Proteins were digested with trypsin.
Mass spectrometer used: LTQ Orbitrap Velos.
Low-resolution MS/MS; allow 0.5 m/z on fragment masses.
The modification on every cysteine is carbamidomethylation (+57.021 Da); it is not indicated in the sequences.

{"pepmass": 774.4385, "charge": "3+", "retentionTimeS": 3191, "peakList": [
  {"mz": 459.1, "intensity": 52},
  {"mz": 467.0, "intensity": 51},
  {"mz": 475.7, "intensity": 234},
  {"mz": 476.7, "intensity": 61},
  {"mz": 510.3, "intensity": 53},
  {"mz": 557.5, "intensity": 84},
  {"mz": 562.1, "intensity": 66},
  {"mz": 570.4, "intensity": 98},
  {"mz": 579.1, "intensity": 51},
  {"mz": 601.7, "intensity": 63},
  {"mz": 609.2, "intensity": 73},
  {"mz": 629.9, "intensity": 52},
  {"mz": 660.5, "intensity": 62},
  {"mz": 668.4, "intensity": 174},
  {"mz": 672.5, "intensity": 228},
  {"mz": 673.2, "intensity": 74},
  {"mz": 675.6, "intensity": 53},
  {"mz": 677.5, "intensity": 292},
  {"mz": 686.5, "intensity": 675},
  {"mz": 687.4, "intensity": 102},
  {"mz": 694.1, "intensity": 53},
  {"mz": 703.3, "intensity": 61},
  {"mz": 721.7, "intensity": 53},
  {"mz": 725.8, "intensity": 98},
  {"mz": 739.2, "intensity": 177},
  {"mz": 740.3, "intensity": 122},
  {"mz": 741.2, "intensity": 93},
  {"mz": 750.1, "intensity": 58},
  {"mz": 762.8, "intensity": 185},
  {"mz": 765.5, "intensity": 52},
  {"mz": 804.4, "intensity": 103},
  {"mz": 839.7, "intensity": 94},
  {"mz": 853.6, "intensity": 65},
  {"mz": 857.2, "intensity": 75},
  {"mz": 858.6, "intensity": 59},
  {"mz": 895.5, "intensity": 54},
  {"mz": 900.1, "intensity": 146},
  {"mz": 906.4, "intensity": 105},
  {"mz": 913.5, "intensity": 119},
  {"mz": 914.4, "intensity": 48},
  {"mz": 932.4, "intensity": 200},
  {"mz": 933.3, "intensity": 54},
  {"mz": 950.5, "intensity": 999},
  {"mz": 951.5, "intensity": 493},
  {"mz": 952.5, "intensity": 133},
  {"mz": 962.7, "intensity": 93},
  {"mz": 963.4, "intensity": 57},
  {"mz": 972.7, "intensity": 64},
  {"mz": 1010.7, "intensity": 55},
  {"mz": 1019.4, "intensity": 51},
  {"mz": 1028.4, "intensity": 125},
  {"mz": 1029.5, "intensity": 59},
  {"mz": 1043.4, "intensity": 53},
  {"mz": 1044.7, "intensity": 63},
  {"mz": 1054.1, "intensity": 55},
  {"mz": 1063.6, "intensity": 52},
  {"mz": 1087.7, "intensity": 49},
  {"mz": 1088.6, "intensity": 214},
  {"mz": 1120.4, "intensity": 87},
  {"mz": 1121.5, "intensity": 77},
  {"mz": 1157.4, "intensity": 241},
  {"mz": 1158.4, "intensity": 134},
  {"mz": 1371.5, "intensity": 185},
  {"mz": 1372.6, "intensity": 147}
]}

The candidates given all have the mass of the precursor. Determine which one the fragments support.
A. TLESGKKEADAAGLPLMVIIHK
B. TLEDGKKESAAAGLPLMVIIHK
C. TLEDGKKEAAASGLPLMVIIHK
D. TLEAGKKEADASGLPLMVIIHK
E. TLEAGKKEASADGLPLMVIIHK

Best fit: C

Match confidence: very strong
Annotated peaks: b4 at 459.1; y8 2+ at 475.7; y4 at 510.3; b11 2+ at 557.5; y5 at 609.2; b13 2+ at 629.9; y13 2+ at 675.6; b14 2+ at 686.5; b15-H2O 2+ or b21 3+ at 725.8; y16 2+ at 839.7; y7 at 853.6; b18 2+ at 906.4; y18 2+ or y8-H2O at 932.4; y8 at 950.5; y8 M+1 at 951.5; b20 2+ at 1019.4; b10 at 1043.4; y20 2+ at 1054.1; y9 at 1063.6; y10 at 1120.4; y10 M+1 at 1121.5; b14 at 1371.5; b14 M+1 at 1372.6